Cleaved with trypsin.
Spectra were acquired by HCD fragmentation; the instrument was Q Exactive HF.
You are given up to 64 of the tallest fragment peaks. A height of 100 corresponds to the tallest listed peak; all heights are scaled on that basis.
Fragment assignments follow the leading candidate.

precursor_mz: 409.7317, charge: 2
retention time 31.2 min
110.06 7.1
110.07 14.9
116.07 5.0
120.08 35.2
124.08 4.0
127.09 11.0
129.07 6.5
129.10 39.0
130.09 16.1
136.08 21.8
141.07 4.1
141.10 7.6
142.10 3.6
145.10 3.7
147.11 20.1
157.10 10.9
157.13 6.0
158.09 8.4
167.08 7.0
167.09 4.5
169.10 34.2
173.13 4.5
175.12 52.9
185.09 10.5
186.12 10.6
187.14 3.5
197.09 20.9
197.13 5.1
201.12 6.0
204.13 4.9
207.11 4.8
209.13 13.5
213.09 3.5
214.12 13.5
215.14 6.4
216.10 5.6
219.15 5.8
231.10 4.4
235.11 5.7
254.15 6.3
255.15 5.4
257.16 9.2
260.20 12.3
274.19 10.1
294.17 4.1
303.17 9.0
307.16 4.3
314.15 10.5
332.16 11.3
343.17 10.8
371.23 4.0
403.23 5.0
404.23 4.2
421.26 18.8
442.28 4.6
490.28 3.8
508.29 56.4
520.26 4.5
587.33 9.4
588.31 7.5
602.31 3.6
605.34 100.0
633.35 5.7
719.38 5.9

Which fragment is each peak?
y1 (175.12); y2 (274.19); y3 (421.26); y4 (508.29); y5 (605.34); y5²⁺ (303.17); y6 (719.38); b2 (214.12); y1-NH3 (158.09); y2-NH3 (257.16); y3-NH3 (404.23); y4-H2O (490.28); y5-H2O (587.33); y5-NH3 (588.31); y5-H2O²⁺ (294.17); b2-NH3 (197.09); a2 (186.12); internal-PS-CO (157.10); internal-PS-H2O (167.08); internal-PS (185.09); internal-SF-CO (207.11); internal-SF (235.11); internal-PSF-H2O (314.15); internal-PSF (332.16); immonium F (120.08)

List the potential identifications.
VNPSFVR, probability 0.99

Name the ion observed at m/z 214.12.
The ion b2 accounts for m/z 214.12: the first 2 residues (VN), charge 1+.